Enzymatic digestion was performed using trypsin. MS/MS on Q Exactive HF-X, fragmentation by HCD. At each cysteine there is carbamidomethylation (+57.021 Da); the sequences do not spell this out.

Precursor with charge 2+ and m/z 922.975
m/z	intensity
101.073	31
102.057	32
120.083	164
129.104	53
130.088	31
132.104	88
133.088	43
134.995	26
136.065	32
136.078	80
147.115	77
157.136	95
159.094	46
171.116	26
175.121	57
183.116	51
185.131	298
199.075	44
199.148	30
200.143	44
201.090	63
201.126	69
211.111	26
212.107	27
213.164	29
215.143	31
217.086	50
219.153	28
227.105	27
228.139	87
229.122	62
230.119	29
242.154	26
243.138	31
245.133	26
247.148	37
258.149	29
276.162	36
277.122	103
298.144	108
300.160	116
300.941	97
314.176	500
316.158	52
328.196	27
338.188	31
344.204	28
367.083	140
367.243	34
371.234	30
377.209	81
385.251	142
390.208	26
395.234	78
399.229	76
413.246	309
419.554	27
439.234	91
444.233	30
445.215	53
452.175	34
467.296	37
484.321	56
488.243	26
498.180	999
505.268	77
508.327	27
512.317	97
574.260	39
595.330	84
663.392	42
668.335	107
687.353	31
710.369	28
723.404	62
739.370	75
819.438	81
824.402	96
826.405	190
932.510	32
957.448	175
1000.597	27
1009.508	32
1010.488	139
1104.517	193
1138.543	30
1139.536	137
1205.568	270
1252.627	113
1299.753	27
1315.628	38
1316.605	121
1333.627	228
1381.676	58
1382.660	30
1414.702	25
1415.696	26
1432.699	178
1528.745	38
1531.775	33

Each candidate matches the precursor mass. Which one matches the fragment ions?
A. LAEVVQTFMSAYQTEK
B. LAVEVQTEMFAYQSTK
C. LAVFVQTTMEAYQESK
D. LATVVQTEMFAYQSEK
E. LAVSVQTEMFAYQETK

A

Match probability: 99%
Peak annotations: immonium Q at 101.073, immonium E at 102.057, immonium F at 120.083, y1-H2O at 129.104, y1-NH3 at 130.088, immonium Y at 136.078, y1 at 147.115, a2 at 157.136, b2 at 185.131, int. VV at 199.148, int. VQ-CO at 200.143, int. AE at 201.090, int. EV-CO at 201.126, int. EV-H2O at 211.111, int. QT-H2O at 212.107, int. VQ at 228.139, int. EV at 229.122, int. QT at 230.119, y2-H2O at 258.149, y2 at 276.162, int. AEV at 300.160, b3 at 314.176, y3 at 377.209, a4 at 385.251, b4-H2O at 395.234, int. AEVV at 399.229, b4 at 413.246, a5 at 484.321, y4-NH3 at 488.243, y4 at 505.268, b5 at 512.317, y5 at 668.335, y6 at 739.370, y7 at 826.405, y8 at 957.448, y9 at 1104.517, y10 at 1205.568, y11-H2O at 1315.628, y11-NH3 at 1316.605, y11 at 1333.627, y12 at 1432.699, y13 at 1531.775